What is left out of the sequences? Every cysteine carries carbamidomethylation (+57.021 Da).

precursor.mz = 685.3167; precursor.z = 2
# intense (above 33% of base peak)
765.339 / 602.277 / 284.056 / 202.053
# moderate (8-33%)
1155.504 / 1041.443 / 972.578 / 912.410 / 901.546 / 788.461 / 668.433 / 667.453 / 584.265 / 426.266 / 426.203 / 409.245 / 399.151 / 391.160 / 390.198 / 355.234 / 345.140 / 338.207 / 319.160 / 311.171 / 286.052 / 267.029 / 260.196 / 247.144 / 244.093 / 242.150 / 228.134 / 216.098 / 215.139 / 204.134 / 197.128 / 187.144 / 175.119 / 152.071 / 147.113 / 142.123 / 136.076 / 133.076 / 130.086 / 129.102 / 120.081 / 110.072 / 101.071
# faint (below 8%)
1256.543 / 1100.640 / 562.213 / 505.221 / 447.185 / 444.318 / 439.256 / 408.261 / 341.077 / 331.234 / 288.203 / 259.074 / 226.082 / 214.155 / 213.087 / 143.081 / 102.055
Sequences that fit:
1. ITNEFYPDADGK (very strong, 99%)
Modifications: none
Intensity explained: 56%
Cleavages seen: 11 of 11
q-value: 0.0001
Observed mass: 1368.619 Da
What each peak is: [(102.055, "E immonium"), (120.081, "F immonium"), (129.102, "y1-H2O"), (130.086, "y1-NH3"), (136.076, "Y immonium"), (147.113, "y1"), (187.144, "a2"), (197.128, "b2-H2O"), (204.134, "y2"), (213.087, "int PD"), (215.139, "b2"), (216.098, "int TN"), (226.082, "int NE-H2O"), (244.093, "int NE"), (311.171, "b3-H2O"), (319.160, "y3"), (345.140, "int TNE"), (390.198, "y4"), (391.160, "int NEF"), (399.151, "int PDAD"), (447.185, "int YPDA"), (505.221, "y5"), (584.265, "y6-H2O"), (602.277, "y6"), (765.339, "y7"), (912.410, "y8"), (1041.443, "y9"), (1155.504, "y10"), (1256.543, "y11")]

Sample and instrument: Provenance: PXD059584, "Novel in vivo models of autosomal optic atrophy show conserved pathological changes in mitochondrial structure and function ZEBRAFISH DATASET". The sample was prepared from Danio rerio. Proteins were cut into peptides with trypsin. Analysis was carried out on Q Exactive. The software merged each recognised isotope cluster into one peak at charge 1.